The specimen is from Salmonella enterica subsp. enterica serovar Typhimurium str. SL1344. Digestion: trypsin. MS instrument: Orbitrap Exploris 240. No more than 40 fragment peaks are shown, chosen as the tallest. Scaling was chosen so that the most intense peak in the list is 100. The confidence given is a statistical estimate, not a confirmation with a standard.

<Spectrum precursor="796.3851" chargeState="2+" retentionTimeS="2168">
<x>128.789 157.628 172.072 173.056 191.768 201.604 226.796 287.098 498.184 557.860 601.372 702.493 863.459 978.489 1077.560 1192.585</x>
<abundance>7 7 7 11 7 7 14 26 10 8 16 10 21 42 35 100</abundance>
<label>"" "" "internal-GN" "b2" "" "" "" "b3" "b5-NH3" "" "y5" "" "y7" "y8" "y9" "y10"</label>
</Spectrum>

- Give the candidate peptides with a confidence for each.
  DGNIDVDFDDVVIR
Certainty: 0.99